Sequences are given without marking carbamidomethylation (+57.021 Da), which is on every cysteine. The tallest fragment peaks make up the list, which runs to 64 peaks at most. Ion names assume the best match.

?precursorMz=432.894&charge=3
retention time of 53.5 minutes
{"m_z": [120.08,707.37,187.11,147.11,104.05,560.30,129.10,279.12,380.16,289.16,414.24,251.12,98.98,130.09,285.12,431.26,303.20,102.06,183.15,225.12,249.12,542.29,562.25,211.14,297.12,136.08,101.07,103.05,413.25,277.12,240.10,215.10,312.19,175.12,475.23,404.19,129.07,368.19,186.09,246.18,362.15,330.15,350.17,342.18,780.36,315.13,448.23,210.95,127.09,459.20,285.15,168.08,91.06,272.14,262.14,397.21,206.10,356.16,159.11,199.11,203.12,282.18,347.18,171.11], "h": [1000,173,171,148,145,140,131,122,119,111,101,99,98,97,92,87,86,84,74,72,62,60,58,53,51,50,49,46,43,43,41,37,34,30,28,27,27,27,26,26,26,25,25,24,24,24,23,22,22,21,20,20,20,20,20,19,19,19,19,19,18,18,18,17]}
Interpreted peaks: 147.11 = y1, 246.18 = y2, 303.20 = y3, 431.26 = y4, 560.30 = y5, 707.37 = y6, 279.12 = b2, 380.16 = b3, 129.10 = y1-H2O, 130.09 = y1-NH3, 413.25 = y4-H2O, 414.24 = y4-NH3, 542.29 = y5-H2O, 362.15 = b3-H2O, 459.20 = b4-H2O, 251.12 = a2, 171.11 = int(TP-CO), 183.15 = int(PL-CO), 186.09 = int(QG), 199.11 = int(TP), 211.14 = int(PL), 249.12 = int(FT), 277.12 = int(FE), 285.15 = int(QGV), 297.12 = int(EQG-H2O), 312.19 = int(TPL), 315.13 = int(EQG), 101.07 = imm Q, 102.06 = imm E, 104.05 = imm M, 120.08 = imm F
Shortlist:
1. MFTPLFEQGVK, near certain
Chemical formula: C61H93N13O16S | Calculated mass: 1295.6584 Da | Explained intensity: 71% | Bonds covered: 8 of 10 | Order not fixed by the main ion series: M1-F2, P4-L5

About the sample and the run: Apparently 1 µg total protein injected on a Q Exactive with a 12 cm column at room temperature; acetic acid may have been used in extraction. Enzyme: trypsin. Ions fragmented via HCD.